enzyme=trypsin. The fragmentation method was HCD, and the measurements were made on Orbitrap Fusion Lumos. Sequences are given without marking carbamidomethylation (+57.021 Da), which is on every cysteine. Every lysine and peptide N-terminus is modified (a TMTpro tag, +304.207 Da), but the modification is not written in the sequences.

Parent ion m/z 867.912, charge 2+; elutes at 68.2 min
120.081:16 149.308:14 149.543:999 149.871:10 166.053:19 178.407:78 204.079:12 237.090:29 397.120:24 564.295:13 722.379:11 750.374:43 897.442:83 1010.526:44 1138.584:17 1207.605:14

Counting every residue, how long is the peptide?
It has 12 residues.

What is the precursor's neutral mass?
1733.809 Da, which is the difference m/z − 1.00728 multiplied by 2.

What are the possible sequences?
1) DGSWFIQSLCAM[+15.9949], 99%

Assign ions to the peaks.
immonium F 120.081, y1 166.053, y2 237.090, y3 397.120, b3 564.295, a4 722.379, b4 750.374, b5 897.442, b6 1010.526, b7 1138.584, b8-H2O 1207.605

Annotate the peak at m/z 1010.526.
m/z 1010.526 is assigned as b6, that is, the first 6 residues (DGSWFI), charge 1+.

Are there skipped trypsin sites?
Zero missed sites.

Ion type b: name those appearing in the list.
b3, b4, b5, b6 and b7.

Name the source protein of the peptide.
Caspase-3 (CASP3, P42574), residues 211 to 222.